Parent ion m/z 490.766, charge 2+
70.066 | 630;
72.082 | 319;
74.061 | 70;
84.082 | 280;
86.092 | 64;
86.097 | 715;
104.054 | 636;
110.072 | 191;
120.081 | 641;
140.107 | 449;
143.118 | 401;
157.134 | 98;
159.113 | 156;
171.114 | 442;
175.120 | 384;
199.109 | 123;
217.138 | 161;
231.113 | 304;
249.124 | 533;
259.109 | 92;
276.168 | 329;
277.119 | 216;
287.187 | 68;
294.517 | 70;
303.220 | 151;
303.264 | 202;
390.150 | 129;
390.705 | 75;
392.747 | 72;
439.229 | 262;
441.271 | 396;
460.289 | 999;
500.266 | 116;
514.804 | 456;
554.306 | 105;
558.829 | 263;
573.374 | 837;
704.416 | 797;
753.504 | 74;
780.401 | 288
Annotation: 460.289 y3, 573.374 y4, 704.416 y5, 86.097 imm L/I, 120.081 imm F, 104.054 imm M, 249.124 a2, 175.120 y1, 276.168 y2, 277.119 b2, 390.150 b3-18, 259.109 b2-18, 74.061 imm T, 287.187 y4^2
First choice: EFMIK[Propionyl]TR
Match probability: 0.90
PTMs: propionylation on K5
Theoretical neutral mass: 979.5161 Da
Intensity explained: 51%
Bond coverage: 5 of 6
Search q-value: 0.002
Protein: 116 kDa U5 small nuclear ribonucleoprotein component (EFTUD2, Q15029)
Protein positions: 932-938
Taxon: Homo sapiens

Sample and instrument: Sample source (organism): Homo sapiens. Recorded for this sample: strain: U2OS; material: cells (histone gel bands from total extract). The proteins were cleaved with trypsin. The mass spectrometer used was Q Exactive HF, with HCD as the fragmentation method.